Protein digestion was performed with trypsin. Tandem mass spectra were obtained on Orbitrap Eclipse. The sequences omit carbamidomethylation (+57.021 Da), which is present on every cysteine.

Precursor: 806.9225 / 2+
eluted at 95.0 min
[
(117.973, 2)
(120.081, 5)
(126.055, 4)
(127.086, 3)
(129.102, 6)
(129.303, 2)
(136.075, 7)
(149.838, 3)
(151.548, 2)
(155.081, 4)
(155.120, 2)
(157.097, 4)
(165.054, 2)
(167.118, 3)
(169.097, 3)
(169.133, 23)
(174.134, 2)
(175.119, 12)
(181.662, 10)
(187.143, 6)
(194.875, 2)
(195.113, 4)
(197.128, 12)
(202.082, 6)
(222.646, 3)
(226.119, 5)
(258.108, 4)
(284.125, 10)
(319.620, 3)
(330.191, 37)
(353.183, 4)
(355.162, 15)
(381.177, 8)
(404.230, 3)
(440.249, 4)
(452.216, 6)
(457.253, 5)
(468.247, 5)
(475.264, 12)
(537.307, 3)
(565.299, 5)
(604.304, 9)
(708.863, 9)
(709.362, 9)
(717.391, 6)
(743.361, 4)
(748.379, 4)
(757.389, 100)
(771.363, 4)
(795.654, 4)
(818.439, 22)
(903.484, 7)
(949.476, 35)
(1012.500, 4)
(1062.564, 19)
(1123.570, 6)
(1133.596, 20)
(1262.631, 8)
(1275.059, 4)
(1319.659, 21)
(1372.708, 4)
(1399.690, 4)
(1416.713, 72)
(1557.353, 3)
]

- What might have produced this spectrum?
  VPPGEALMTLEAQTR
Certainty: 99%
Next best: n/a

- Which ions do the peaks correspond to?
  127.086 [int PG-CO] | 155.081 [int PG] | 167.118 [int PP-CO] | 169.133 [a2] | 175.119 [y1] | 195.113 [int PP] | 197.128 [b2] | 258.108 [int GEA] | 284.125 [int PGE] | 355.162 [int PGEA] | 381.177 [int PPGE] | 404.230 [y3] | 452.216 [int PPGEA] | 457.253 [y4-H2O] | 468.247 [int PGEAL] | 475.264 [y4] | 565.299 [int PPGEAL] | 604.304 [y5] | 708.863 [y13²⁺] | 709.362 [y13²⁺ M+1] | 717.391 [y6] | 748.379 [y14-H2O²⁺] | 757.389 [y14²⁺] | 818.439 [y7] | 949.476 [y8] | 1062.564 [y9] | 1133.596 [y10] | 1262.631 [y11] | 1319.659 [y12] | 1399.690 [y13-NH3] | 1416.713 [y13]

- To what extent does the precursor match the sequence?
  The computed m/z is 806.9218; the error is therefore +0.9 ppm.

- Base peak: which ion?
  m/z 757.389 is assigned as y14²⁺, that is, the last 14 residues (PPGEALMTLEAQTR), charge 2+.

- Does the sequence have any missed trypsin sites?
  Zero missed sites.

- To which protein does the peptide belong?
  Nicotinate-nucleotide pyrophosphorylase [carboxylating] (nadC, P9WJJ7), residues 84 to 98.